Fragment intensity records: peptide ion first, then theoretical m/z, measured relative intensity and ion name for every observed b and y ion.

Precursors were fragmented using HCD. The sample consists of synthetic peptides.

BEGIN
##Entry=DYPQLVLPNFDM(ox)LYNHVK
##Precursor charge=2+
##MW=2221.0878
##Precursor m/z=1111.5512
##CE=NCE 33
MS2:
147.113 ... 24 [y1], 279.098 ... 10 [b2], 383.240 ... 11 [y3], 497.283 ... 16 [y4], 504.209 ... 46 [b4], 617.293 ... 71 [b5], 660.346 ... 12 [y5], 697.332 ... 14 [y11²⁺]
716.361 ... 27 [b6], 773.430 ... 13 [y6], 920.466 ... 22 [y7], 1296.604 ... 11 [y10], 1393.657 ... 100 [y11], 1506.741 ... 54 [y12], 1605.809 ... 18 [y13]
END

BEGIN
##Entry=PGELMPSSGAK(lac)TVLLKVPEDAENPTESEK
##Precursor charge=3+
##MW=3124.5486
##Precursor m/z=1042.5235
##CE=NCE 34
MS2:
147.113 ... 15 [y1], 155.081 ... 5 [b2], 276.155 ... 5 [y2], 284.124 ... 3 [b3], 363.187 ... 16 [y3], 492.230 ... 6 [y4], 593.278 ... 6 [y5], 690.330 ... 100 [y6]
1004.453 ... 10 [y9]
END

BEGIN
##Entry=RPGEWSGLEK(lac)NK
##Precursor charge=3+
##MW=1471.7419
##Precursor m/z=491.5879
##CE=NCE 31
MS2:
147.113 ... 35 [y1], 231.140 ... 3 [y3²⁺], 254.161 ... 18 [b2], 261.156 ... 32 [y2], 295.661 ... 2 [y4²⁺], 311.183 ... 4 [b3], 313.656 ... 9 [b5²⁺], 352.203 ... 1 [y5²⁺]
357.172 ... 17 [b6²⁺], 380.714 ... 3 [y6²⁺], 385.683 ... 2 [b7²⁺], 424.230 ... 8 [y7²⁺], 440.225 ... 57 [b4], 442.225 ... 7 [b8²⁺], 461.272 ... 38 [y3], 506.746 ... 1 [b9²⁺]
517.269 ... 4 [y8²⁺], 590.314 ... 100 [y4], 606.804 ... 6 [b10²⁺], 626.305 ... 38 [b5], 658.828 ... 1 [y11²⁺], 703.398 ... 26 [y5], 713.337 ... 18 [b6], 760.420 ... 60 [y6]
770.358 ... 84 [b7], 847.452 ... 16 [y7], 883.442 ... 7 [b8], 1012.485 ... 2 [b9], 1033.531 ... 1 [y8]
END

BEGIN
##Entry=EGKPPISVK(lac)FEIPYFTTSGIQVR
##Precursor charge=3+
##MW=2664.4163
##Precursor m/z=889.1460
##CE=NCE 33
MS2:
175.119 ... 8 [y1], 274.187 ... 2 [y2], 315.166 ... 3 [b3], 402.246 ... 5 [y3], 412.219 ... 2 [b4], 504.790 ... 4 [b9²⁺], 515.330 ... 2 [y4], 572.352 ... 11 [y5]
578.324 ... 1 [b10²⁺], 622.356 ... 5 [b6], 634.835 ... 10 [y11²⁺], 642.845 ... 2 [b11²⁺], 659.383 ... 16 [y6], 691.377 ... 4 [y12²⁺], 699.387 ... 1 [b12²⁺], 709.388 ... 3 [b7]
760.431 ... 21 [y7], 808.456 ... 9 [b8], 861.479 ... 35 [y8], 953.503 ... 1 [b16²⁺], 1008.547 ... 42 [y9], 1155.641 ... 4 [b10], 1171.611 ... 17 [y10], 1176.136 ... 1 [y20²⁺]
1196.625 ... 1 [b21²⁺], 1268.663 ... 100 [y11], 1284.683 ... 16 [b11], 1381.747 ... 6 [y12], 1397.767 ... 10 [b12], 1510.790 ... 2 [y13], 1657.858 ... 2 [y14]
END

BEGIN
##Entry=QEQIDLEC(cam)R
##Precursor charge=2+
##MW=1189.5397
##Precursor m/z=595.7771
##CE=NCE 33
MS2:
175.119 ... 38 [y1], 258.108 ... 53 [b2], 335.150 ... 11 [y2], 403.197 ... 71 [y6²⁺], 464.192 ... 7 [y3], 531.748 ... 5 [y8²⁺], 577.276 ... 15 [y4], 692.303 ... 56 [y5]
805.387 ... 100 [y6], 933.446 ... 19 [y7]
END

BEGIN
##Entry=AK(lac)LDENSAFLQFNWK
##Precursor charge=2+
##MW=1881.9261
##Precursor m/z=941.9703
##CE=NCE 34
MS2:
147.113 ... 52 [y1], 272.160 ... 100 [b2], 333.192 ... 18 [y2], 385.245 ... 16 [b3], 447.235 ... 21 [y3], 594.303 ... 27 [y4], 722.362 ... 15 [y5], 835.446 ... 13 [y6]
982.515 ... 11 [y7], 1053.552 ... 9 [y8], 1161.579 ... 16 [b10]
END

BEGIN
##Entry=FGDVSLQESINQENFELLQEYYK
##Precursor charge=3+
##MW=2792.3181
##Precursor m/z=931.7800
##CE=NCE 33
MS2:
147.113 ... 69 [y1], 205.097 ... 13 [b2], 310.176 ... 53 [y2], 320.124 ... 100 [b3], 419.193 ... 20 [b4], 473.239 ... 52 [y3], 506.225 ... 12 [b5], 602.282 ... 37 [y4]
619.309 ... 23 [b6], 730.341 ... 55 [y5], 747.367 ... 15 [b7], 843.425 ... 90 [y6], 859.407 ... 14 [y13²⁺], 956.509 ... 72 [y7], 1085.551 ... 43 [y8], 1232.620 ... 44 [y9]
1323.632 ... 38 [y22²⁺], 1346.663 ... 30 [y10], 1475.705 ... 15 [y11]
END

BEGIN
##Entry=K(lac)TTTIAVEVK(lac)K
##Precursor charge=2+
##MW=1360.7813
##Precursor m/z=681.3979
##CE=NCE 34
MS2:
147.113 ... 81 [y1], 302.171 ... 100 [b2], 347.229 ... 92 [y2], 403.219 ... 38 [b3], 446.297 ... 51 [y3], 575.340 ... 47 [y4], 674.408 ... 30 [y5], 745.445 ... 73 [y6]
858.529 ... 43 [y7], 959.577 ... 26 [y8], 1060.625 ... 77 [y9], 1161.672 ... 25 [y10]
END

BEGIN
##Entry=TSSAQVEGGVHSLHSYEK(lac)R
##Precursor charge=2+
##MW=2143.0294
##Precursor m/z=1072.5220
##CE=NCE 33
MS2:
175.119 ... 32 [y1], 189.087 ... 9 [b2], 276.119 ... 12 [b3], 347.156 ... 15 [b4], 375.235 ... 58 [y2], 475.215 ... 30 [b5], 504.278 ... 12 [y3], 574.283 ... 14 [b6]
614.807 ... 16 [y9²⁺], 667.341 ... 24 [y4], 692.852 ... 5 [y11²⁺], 703.326 ... 6 [b7], 721.363 ... 17 [y12²⁺], 754.373 ... 58 [y5], 785.884 ... 19 [y13²⁺], 817.369 ... 10 [b9]
835.418 ... 15 [y14²⁺], 891.432 ... 100 [y6], 899.448 ... 9 [y15²⁺], 916.437 ... 6 [b10], 934.966 ... 10 [y16²⁺], 978.482 ... 20 [y17²⁺], 1004.516 ... 35 [y7], 1021.998 ... 6 [y18²⁺]
1053.496 ... 18 [b11], 1091.548 ... 78 [y8], 1140.528 ... 13 [b12], 1228.607 ... 81 [y9], 1253.612 ... 10 [b13], 1327.675 ... 14 [y10], 1384.697 ... 19 [y11], 1390.671 ... 11 [b14]
1441.718 ... 83 [y12], 1570.761 ... 73 [y13], 1669.829 ... 27 [y14], 1769.809 ... 6 [b17]
END

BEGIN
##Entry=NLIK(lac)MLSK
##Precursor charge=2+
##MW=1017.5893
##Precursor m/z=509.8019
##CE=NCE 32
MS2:
147.113 ... 29 [y1], 228.134 ... 51 [b2], 234.145 ... 21 [y2], 339.696 ... 5 [y5²⁺], 341.218 ... 20 [b3], 347.229 ... 21 [y3], 396.238 ... 10 [y6²⁺], 452.780 ... 4 [y7²⁺]
478.269 ... 27 [y4], 541.334 ... 4 [b4], 678.385 ... 85 [y5], 791.470 ... 100 [y6], 904.554 ... 9 [y7]
END